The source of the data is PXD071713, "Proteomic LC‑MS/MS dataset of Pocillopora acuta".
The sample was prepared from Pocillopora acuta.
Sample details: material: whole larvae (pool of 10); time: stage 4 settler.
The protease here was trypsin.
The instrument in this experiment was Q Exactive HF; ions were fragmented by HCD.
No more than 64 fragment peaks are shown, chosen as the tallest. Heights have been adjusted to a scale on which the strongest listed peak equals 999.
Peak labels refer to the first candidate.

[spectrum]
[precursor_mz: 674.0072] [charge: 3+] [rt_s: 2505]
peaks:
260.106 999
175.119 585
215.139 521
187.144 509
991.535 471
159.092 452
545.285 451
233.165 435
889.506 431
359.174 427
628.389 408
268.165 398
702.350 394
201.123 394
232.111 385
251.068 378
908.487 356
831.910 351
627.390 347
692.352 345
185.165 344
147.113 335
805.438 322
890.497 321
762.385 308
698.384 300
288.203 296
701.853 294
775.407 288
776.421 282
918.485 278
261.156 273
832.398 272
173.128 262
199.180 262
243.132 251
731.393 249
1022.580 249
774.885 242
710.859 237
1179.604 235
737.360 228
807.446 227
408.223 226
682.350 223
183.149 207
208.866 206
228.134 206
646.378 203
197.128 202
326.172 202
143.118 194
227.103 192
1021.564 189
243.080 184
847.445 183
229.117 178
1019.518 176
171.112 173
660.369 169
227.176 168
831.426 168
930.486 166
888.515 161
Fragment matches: 147.113 -> y1 | 232.111 -> a2 | 260.106 -> b2 | 261.156 -> y2 | 359.174 -> b3 | 408.223 -> y3 | 545.285 -> y4 | 682.350 -> y12^2 | 692.352 -> y5 | 701.853 -> y13-18^2 | 702.350 -> y13-17^2 | 710.859 -> y13^2 | 774.885 -> y15^2 | 805.438 -> y6 | 831.426 -> y16^2 | 991.535 -> y8 | 1179.604 -> y10
Assignment: VC(+57.02)VIGAGPSGMSVLFHFNK
Estimated probability: 99%
Mass error: -3.6 ppm; Backbone bonds with an ion: 13 of 18; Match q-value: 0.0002